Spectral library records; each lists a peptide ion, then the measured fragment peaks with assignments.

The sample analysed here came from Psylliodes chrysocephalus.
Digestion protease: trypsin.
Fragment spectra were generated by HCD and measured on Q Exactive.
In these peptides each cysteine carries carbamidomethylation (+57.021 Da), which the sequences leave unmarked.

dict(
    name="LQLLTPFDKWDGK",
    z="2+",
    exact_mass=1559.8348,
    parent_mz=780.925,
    peakList=[(110.072, 7), (120.081, 14, "immonium F"), (129.102, 15, "y1-H2O"), (131.118, 20), (136.076, 16), (147.113, 7, "y1"), (158.091, 5), (159.092, 5, "immonium W"), (169.133, 7), (173.128, 5), (175.119, 7), (186.087, 10), (197.128, 6, "int LT-H2O"), (199.181, 8, "int LL-CO"), (201.123, 7), (204.134, 16, "y2"), (214.154, 5, "a2"), (215.139, 6, "int LT"), (225.123, 16, "b2-NH3"), (227.175, 10, "int LL"), (228.135, 5), (242.150, 100, "b2"), (243.109, 7), (288.203, 7), (294.177, 5), (310.209, 5), (319.162, 6, "y3"), (328.223, 7, "int LLT"), (355.234, 54, "b3"), (438.271, 6), (440.319, 4, "a4"), (456.282, 7, "int QLLT"), (468.312, 5, "b4"), (487.283, 5), (488.243, 10), (496.744, 6, "y8^2+"), (505.241, 7, "y4"), (551.350, 4, "b5-H2O"), (569.371, 8, "b5"), (589.290, 4), (633.339, 12, "y5"), (660.357, 9, "y11^2+"), (674.318, 4), (715.362, 4), (715.869, 6, "y12-NH3^2+"), (724.365, 4), (748.369, 5, "y6"), (763.400, 6), (771.916, 6, "precursor-H2O^2+"), (775.381, 4), (789.359, 8, "int PFDKWD"), (890.392, 4), (895.419, 4, "y7"), (945.481, 5), (974.476, 7, "y8-H2O"), (992.483, 63, "y8"), (1000.519, 4), (1075.508, 4, "y9-H2O"), (1093.530, 35, "y9"), (1172.613, 10), (1206.614, 24, "y10"), (1238.646, 6), (1319.699, 26, "y11"), (1357.691, 5)]
)
Confidence in the match: secure

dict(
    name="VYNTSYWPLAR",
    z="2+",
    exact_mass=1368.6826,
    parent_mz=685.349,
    peakList=[(110.072, 7), (120.081, 17), (129.102, 12), (130.086, 4), (133.043, 3), (136.076, 81, "immonium Y"), (143.082, 3), (147.113, 9), (159.091, 7, "immonium W"), (171.076, 6), (173.128, 6), (175.119, 18, "y1"), (186.123, 4), (188.103, 7, "int NT-CO"), (198.087, 5, "int NT-H2O"), (199.180, 5), (201.123, 10), (207.112, 2), (216.098, 21, "int NT"), (227.175, 4), (229.118, 5), (233.092, 2), (234.123, 4), (235.144, 100, "a2"), (239.114, 10), (246.155, 5, "y2"), (258.144, 6), (263.139, 39, "b2"), (278.113, 21, "int YN"), (285.118, 6), (294.146, 6), (305.132, 4), (332.160, 2), (334.138, 4), (352.196, 2), (359.241, 4, "y3"), (377.182, 14, "b3"), (379.161, 6, "int YNT"), (433.206, 4), (439.268, 9, "y4-NH3"), (448.183, 5), (456.293, 67, "y4"), (478.227, 2, "b4"), (488.254, 4, "y8-H2O^2+"), (522.767, 4), (545.277, 7, "y9-H2O^2+"), (545.775, 8, "y9-NH3^2+"), (547.249, 4, "b5-H2O"), (621.323, 10), (627.305, 5, "y10-NH3^2+"), (642.372, 49, "y5"), (805.434, 43, "y6"), (812.405, 4), (892.468, 56, "y7"), (915.478, 6), (975.499, 4, "y8-H2O"), (982.514, 5), (993.517, 36, "y8"), (1089.551, 10, "y9-H2O"), (1090.532, 13, "y9-NH3"), (1107.556, 69, "y9"), (1109.542, 5), (1132.616, 5), (1270.615, 5, "y10")]
)
Confidence in the match: secure